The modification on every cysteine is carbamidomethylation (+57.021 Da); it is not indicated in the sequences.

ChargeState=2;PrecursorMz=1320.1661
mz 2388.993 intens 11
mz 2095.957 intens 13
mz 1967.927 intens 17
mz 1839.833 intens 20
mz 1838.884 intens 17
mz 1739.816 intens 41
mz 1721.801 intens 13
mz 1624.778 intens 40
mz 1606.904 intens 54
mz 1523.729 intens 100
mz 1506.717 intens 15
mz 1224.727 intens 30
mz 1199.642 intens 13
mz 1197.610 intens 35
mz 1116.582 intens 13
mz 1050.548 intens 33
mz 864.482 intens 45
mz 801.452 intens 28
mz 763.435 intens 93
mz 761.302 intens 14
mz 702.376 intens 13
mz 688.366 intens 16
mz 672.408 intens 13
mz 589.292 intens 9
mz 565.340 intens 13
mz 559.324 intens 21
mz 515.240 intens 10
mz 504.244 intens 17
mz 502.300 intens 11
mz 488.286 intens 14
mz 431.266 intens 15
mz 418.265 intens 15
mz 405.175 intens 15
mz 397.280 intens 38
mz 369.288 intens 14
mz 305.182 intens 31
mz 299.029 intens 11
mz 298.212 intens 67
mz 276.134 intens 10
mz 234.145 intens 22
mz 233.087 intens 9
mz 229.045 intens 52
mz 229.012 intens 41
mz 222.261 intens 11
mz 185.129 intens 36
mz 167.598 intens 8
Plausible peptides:
1. ALIVFGAEVDTPNDFGETPTFLASK, 0.99
Bond coverage: 17 of 24
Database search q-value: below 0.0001
Taxon: Homo sapiens
Order taken from the database: A1-L2, G6-A7, P12-D14, G16-E17, P19-T20, S24-K25
Assigned peaks: 185.129 [b2], 234.145 [y2], 276.134 [internal-FGA], 298.212 [b3], 305.182 [y3], 369.288 [a4], 397.280 [b4], 405.175 [internal-FGAE], 418.265 [y4], 565.340 [y5], 672.408 [b7], 763.435 [y7], 801.452 [b8], 864.482 [y8], 1050.548 [y10], 1116.582 [b11], 1197.610 [y11], 1506.717 [y14-NH3], 1523.729 [y14], 1624.778 [y15], 1721.801 [y16-H2O], 1739.816 [y16], 1838.884 [y17], 1967.927 [y18], 2095.957 [y20]

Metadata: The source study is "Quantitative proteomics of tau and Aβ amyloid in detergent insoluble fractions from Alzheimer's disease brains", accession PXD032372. Taxon: Homo sapiens. Peptides were produced with trypsin as the protease. Instrument and fragmentation method: Orbitrap Eclipse, HCD.